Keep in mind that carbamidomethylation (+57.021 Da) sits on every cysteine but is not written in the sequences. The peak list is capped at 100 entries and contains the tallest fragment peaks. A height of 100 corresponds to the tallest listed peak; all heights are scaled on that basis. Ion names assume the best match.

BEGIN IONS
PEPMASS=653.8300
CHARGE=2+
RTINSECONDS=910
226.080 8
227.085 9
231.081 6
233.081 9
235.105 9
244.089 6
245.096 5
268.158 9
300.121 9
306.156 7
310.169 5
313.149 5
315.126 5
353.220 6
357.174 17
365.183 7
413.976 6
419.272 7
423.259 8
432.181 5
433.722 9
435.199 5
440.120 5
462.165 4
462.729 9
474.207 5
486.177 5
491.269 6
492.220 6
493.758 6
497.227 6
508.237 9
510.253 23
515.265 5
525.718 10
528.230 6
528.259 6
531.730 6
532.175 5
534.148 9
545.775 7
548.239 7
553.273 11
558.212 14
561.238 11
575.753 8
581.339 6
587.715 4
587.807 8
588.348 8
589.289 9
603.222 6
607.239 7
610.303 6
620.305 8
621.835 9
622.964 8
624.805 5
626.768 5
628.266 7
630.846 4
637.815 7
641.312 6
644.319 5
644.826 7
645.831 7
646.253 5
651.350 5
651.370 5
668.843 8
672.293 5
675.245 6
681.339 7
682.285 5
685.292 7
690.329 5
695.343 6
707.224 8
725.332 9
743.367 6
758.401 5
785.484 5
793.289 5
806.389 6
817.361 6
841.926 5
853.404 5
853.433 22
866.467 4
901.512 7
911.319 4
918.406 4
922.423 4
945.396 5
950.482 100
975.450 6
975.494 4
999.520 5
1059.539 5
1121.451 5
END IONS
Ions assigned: 226.080: b2-H2O+, 244.089: b2+, 357.174: b3+, 423.259: y3+, 528.230: internal-PSDVE, 641.312: internal-PSDVEL, 644.826: precursor-H2O++, 651.370: y5+, 853.433: y7+, 950.482: y8+
Candidate peptides:
1. ENLPSDVELYK (confidence 99%)
PTMs: none; Precursor mass error: +0.2 ppm; Source protein: Eukaryotic translation initiation factor 5 (TIF5, P38431); Residues: 264-274; Organism: Saccharomyces cerevisiae; Measured neutral mass: 1305.645 Da; Order not fixed by the main ion series: E1-N2, S5-D6, V7-E8, L9-K11

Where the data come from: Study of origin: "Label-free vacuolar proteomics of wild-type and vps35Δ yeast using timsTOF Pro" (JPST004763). Origin (species): Saccharomyces cerevisiae. Recorded for this sample: strain: BY4741; material: isolated vacuoles; genotype: vps35 deletion; time: stationary phase. The digesting enzyme was trypsin. Instrument used: timsTOF Pro.